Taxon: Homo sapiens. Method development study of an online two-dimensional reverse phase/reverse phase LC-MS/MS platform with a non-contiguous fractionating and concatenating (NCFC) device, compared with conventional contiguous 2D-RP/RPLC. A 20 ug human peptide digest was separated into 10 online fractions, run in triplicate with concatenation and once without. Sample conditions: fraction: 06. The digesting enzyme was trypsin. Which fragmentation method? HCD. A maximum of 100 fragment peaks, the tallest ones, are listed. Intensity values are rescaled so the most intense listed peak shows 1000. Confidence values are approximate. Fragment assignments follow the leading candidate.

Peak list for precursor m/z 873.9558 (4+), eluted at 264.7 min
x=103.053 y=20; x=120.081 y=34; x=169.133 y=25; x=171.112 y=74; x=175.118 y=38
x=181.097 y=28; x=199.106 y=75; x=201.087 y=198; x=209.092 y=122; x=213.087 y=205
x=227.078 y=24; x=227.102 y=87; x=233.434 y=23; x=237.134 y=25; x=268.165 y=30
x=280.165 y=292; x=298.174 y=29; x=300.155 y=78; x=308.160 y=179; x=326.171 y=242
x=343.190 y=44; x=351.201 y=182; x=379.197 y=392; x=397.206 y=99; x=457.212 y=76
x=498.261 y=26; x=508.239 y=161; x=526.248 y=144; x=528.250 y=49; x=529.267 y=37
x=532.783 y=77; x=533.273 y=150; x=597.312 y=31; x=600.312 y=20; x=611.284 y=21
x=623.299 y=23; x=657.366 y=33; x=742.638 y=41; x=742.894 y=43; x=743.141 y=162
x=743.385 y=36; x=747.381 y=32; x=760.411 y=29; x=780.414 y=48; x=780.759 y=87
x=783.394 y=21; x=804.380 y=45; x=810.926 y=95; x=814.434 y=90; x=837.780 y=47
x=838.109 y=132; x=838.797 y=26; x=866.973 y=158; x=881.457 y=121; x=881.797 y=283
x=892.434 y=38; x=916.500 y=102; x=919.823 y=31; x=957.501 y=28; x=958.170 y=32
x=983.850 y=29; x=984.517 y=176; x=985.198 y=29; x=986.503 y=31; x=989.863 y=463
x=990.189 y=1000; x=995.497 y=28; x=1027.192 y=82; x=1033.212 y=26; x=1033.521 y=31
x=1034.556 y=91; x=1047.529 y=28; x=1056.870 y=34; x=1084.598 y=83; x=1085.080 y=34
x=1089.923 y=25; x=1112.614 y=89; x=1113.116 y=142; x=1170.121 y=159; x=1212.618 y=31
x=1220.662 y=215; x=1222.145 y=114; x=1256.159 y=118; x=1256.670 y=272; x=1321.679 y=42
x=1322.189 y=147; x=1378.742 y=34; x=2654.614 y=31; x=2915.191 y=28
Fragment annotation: 175.118: y_1; 529.267: y_4; 343.190: y_5^2; 532.783: y_9^2; 866.973: y_15^2; 916.500: y_16^2; 1034.556: y_18^2; 1112.614: y_20^2; 1170.121: y_21^2; 780.414: y_21^3; 1220.662: y_22^2; 1256.159: y_23^2; 837.780: y_23^3; 1321.679: y_24^2; 881.457: y_24^3; 957.501: y_26^3; 989.863: y_27^3; 227.102: b_2; 326.171: b_3; 397.206: b_4; 526.248: b_5; 623.299: b_6; 1047.529: y_9-NH3; 209.092: b_2-H2O; 308.160: b_3-H2O; 379.197: b_4-H2O; 508.239: b_5-H2O; 199.106: a_2; 298.174: a_3; 268.165: int(PVA); 300.155: int(VAE); 457.212: int(PDIM); 528.250: int(PDIMA); 838.109: y_23^3+i; 881.797: y_24^3+i; 990.189: y_27^3+i; 1113.116: y_20^2+i; 1256.670: y_23^2+i
Possible identities: {"EPVAEPDIMATN(+0.98)GVVHVITNVLQPPANRPQER": "toss-up", "EPVAEPDIMATNGVVHVITNVLQPPAN(+0.98)RPQER": "long shot", "EPVAEPDIMATNGVVHVITNVLQ(+0.98)PPANRPQER": "long shot"}
Positional isomers that this scan does not fully resolve.
Source protein: Transforming growth factor-beta-induced protein ig-h3 (TGFBI, Q15582) | Location: 611-642 | Observed mass: 3491.794 Da